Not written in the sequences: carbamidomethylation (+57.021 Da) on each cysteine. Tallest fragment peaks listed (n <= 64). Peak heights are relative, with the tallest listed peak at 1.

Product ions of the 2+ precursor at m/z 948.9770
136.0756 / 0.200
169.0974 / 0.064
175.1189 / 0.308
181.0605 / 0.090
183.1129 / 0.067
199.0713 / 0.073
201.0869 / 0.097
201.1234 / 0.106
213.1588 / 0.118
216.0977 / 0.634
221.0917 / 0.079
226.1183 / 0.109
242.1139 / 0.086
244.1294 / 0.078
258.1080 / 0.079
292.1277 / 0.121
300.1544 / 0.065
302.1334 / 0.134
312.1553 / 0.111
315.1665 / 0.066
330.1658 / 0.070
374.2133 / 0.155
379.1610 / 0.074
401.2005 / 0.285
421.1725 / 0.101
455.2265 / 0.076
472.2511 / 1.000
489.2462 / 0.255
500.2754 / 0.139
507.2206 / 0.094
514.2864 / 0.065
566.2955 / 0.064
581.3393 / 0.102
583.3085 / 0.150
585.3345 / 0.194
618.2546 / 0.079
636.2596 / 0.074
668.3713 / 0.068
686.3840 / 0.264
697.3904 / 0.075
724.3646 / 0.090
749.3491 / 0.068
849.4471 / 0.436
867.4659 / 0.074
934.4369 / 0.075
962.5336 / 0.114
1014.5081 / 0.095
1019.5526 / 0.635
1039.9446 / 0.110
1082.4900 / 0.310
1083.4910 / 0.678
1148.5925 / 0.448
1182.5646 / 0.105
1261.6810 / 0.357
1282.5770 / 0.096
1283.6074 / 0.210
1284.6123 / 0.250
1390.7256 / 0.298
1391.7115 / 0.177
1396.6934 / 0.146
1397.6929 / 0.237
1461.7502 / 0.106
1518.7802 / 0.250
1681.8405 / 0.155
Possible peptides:
- SQYGAELEGLYTLPAER, 90%
Theoretical neutral mass: 1895.9265 Da
Mass error: +6.8 ppm
Bonds covered: 13 of 16
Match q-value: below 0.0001
Precursor neutral mass: 1895.939 Da
Fragment ions:
136.0756 / 0.200 "imm. Y"
169.0974 / 0.064 "int PA"
175.1189 / 0.308 "y1"
181.0605 / 0.090 "?"
183.1129 / 0.067 "?"
199.0713 / 0.073 "b2-NH3"
201.0869 / 0.097 "int AE"
201.1234 / 0.106 "?"
213.1588 / 0.118 "?"
216.0977 / 0.634 "b2"
221.0917 / 0.079 "int YG"
226.1183 / 0.109 "?"
242.1139 / 0.086 "?"
244.1294 / 0.078 "?"
258.1080 / 0.079 "int GAE"
292.1277 / 0.121 "int QY"
300.1544 / 0.065 "int LEG"
302.1334 / 0.134 "?"
312.1553 / 0.111 "?"
315.1665 / 0.066 "?"
330.1658 / 0.070 "?"
374.2133 / 0.155 "?"
379.1610 / 0.074 "b3"
401.2005 / 0.285 "?"
421.1725 / 0.101 "int YGAE"
455.2265 / 0.076 "y4-NH3"
472.2511 / 1.000 "y4"
489.2462 / 0.255 "?"
500.2754 / 0.139 "?"
507.2206 / 0.094 "b5"
514.2864 / 0.065 "?"
566.2955 / 0.064 "?"
581.3393 / 0.102 "?"
583.3085 / 0.150 "?"
585.3345 / 0.194 "y5"
618.2546 / 0.079 "b6-H2O"
636.2596 / 0.074 "b6"
668.3713 / 0.068 "y6-H2O"
686.3840 / 0.264 "y6"
697.3904 / 0.075 "?"
724.3646 / 0.090 "?"
749.3491 / 0.068 "b7"
849.4471 / 0.436 "y7"
867.4659 / 0.074 "?"
934.4369 / 0.075 "?"
962.5336 / 0.114 "y8"
1014.5081 / 0.095 "?"
1019.5526 / 0.635 "y9"
1039.9446 / 0.110 "?"
1082.4900 / 0.310 "?"
1083.4910 / 0.678 "?"
1148.5925 / 0.448 "y10"
1182.5646 / 0.105 "?"
1261.6810 / 0.357 "y11"
1282.5770 / 0.096 "?"
1283.6074 / 0.210 "?"
1284.6123 / 0.250 "?"
1390.7256 / 0.298 "y12"
1391.7115 / 0.177 "?"
1396.6934 / 0.146 "?"
1397.6929 / 0.237 "?"
1461.7502 / 0.106 "y13"
1518.7802 / 0.250 "y14"
1681.8405 / 0.155 "y15"
Probable second peptide in the scan: VTEAVITVPAYFNDAQR [z=2] - b2 201.1234, b3 330.1658, y3 374.2133, b4 401.2005, b5 500.2754

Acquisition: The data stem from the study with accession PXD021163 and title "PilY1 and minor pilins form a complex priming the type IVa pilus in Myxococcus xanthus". Taxon: Myxococcus xanthus DK 1622. Conditions of this sample: strain: DK1622 derivative. Protease: trypsin. Note that the instrument was Q Exactive.